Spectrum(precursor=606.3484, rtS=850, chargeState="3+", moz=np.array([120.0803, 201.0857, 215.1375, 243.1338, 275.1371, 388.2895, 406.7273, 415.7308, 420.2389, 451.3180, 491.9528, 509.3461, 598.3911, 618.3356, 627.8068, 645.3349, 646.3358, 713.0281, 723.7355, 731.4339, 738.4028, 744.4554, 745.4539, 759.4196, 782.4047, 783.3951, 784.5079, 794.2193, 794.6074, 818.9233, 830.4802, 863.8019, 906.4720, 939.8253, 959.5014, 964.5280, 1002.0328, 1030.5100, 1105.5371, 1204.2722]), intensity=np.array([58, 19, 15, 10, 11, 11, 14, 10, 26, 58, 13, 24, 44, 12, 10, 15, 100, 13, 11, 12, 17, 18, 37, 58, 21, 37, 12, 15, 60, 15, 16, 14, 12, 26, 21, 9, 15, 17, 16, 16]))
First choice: [TMTpro]-DPEIAELFFK[TMTpro]
Conf.: confident
Calculated monoisotopic mass: 1816.0268 Da | Share of listed intensity explained: 49% | Bond coverage: 7 of 9 | From protein: Serine/threonine-protein kinase TAO1 (TAOK1, Q7L7X3) | Location: 12-21 | Protein's organism: Homo sapiens
Peaks accounted for: 646.34 = b3, 759.42 = b4, 120.08 = immonium F, 451.32 = y1, 598.39 = y2, 745.45 = y3, 420.24 = b1, 959.50 = b6, 201.09 = int AE, 215.14 = int EI-CO, 618.34 = a3, 243.13 = int EI

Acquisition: Material from Homo sapiens was analysed. Experimental condition: run type: fraction series; material: spinal cord tissue; extract: high-pH reversed-phase peptide fraction; fraction: 87. Digest: trypsin. The measurements used Orbitrap Astral as the mass spectrometer and HCD for fragmentation.